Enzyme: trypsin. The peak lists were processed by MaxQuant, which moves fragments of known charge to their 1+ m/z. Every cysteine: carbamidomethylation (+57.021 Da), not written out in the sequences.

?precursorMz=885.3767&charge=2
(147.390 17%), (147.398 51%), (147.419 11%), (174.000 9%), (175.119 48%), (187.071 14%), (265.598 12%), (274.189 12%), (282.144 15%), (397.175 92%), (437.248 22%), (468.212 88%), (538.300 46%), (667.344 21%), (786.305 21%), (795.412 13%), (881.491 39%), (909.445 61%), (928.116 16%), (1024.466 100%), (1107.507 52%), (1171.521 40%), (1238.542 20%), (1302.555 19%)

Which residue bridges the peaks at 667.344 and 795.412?
Difference 128.068, in line with glutamine (Q) (residue mass 128.059).

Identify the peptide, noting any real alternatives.
[-17.0265]-QAVDAMM[+15.9949]DNQETYVR [0.95]

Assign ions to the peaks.
y1	175.12
y2	274.19
y3	437.25
y4	538.30
y5	667.34
y6	795.41
y7	909.45
y8	1024.47
y9	1171.52
y10	1302.56
b3	282.14
b4	397.18
b5	468.21
y9-CH4SO	1107.51
internal DA	187.07